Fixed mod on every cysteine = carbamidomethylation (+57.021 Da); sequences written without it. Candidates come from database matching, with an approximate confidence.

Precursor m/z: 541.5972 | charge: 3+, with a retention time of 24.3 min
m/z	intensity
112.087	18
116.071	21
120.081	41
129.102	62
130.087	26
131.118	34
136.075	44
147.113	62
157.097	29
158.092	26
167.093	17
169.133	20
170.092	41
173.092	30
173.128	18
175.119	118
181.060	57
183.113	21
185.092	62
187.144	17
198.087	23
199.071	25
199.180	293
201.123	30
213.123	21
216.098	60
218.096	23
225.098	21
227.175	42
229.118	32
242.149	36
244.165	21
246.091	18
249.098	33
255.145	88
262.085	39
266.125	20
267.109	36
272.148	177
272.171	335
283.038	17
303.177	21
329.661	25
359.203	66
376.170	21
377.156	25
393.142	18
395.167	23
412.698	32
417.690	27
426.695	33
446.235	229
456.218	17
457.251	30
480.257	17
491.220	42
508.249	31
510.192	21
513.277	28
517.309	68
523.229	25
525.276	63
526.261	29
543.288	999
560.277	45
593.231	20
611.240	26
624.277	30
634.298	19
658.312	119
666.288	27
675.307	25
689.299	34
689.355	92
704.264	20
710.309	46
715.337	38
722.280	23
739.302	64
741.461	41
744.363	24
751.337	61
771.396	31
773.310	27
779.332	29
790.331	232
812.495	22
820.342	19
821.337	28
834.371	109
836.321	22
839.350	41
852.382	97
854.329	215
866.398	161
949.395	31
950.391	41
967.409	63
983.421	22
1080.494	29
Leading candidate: IQEHQDTLDPSSPR, 99%
Elemental formula: C67H107N21O26
Explained intensity: 53%
Backbone bonds with an ion: 10 of 13
Observed mass: 1621.770 Da
Fragment annotation: y5 = 543.288; y2 = 272.171; y4 = 446.235; y5++ = 272.148; y6 = 658.312; y1 = 175.119; b7-H2O = 834.371; b7 = 852.382; y2-NH3 = 255.145; y3 = 359.203; y5-H2O = 525.276; internal PS = 185.092; b6 = 751.337; b4-NH3 = 491.220; b2 = 242.149; internal EH = 267.109; internal EH-H2O = 249.098; b7++ = 426.695; internal LD = 229.118; y7 = 771.396; b4 = 508.249; internal LD-CO = 201.123; b11-NH3++ = 624.277; y5-NH3 = 526.261; internal PS-CO = 157.097; b9 = 1080.494; b7-H2O++ = 417.690; y1-NH3 = 158.092; internal QEH-H2O = 377.156; y6++ = 329.661; internal QEH = 395.167; internal EHQD = 510.192; b6++ = 376.170; internal HQ = 266.125; immonium R-NH3 = 112.087; a4 = 480.257

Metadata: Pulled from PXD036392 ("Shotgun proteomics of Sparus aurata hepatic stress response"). Biological source: Sparus aurata. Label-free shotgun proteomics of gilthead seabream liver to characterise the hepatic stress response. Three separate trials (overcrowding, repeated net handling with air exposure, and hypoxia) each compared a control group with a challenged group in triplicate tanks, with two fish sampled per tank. Sample conditions: material: liver; trial: net handling; time: 45 days. Proteins were digested with trypsin. The mass spectrometer used for acquisition was Q Exactive.